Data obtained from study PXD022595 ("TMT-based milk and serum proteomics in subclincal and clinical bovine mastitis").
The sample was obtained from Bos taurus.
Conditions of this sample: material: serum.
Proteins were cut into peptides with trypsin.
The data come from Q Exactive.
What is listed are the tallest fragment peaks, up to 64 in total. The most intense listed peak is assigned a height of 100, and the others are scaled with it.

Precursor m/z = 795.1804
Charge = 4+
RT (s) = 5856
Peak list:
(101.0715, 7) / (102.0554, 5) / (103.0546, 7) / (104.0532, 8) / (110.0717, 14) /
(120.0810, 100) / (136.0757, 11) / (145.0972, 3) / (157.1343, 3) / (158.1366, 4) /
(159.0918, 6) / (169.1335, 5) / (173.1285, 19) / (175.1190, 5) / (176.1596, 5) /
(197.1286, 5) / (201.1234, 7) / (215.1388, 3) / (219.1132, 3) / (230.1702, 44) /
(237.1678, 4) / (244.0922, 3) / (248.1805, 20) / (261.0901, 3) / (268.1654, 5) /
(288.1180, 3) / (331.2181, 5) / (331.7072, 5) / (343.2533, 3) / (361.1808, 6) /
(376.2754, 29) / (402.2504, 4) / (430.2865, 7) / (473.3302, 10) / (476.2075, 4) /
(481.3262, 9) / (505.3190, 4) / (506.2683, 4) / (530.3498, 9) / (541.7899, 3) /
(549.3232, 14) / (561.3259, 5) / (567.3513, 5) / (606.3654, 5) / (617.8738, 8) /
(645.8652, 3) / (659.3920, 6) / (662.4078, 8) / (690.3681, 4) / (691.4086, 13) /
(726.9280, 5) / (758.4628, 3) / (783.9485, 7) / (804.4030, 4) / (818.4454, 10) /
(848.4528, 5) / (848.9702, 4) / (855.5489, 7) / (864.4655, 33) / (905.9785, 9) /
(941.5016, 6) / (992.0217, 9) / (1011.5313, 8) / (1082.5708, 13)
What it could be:
  [+229.1629]-TAFISDFAITADENAFTGDIK[+229.1629]DK[+229.1629] (near certain, 99%)
Mods: a TMT 6/10/11-plex tag on the N-terminus, a TMT 6/10/11-plex tag on K21 and a TMT 6/10/11-plex tag on K23; Monoisotopic mass: 3176.6850 Da; Intensity explained: 63%; Cleavages seen: 17 of 22; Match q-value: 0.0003; Taxon: Bos taurus; Stretches of unproven order: S5-D6, D12-E13, G18-D19, I20-D22
Assignments: {"imm E": 102.06, "imm F": 120.08, "internal-IS-CO": 173.13, "internal-IT-H2O": 197.13, "internal-IS": 201.12, "internal-IT": 215.14, "internal-AF": 219.11, "cleaved tag": 230.17, "internal-EN": 244.09, "internal-TAD": 288.12, "b1": 331.22, "y1": 376.28, "b2": 402.25, "y4++": 481.33, "b3": 549.32, "y6++": 567.35, "y7++": 617.87, "b4": 662.41, "y8++": 691.41, "y9++": 726.93, "y10++": 783.95, "b6": 864.47, "y12++": 905.98, "y13++": 941.50, "y14++": 992.02, "b7": 1011.53, "b8": 1082.57}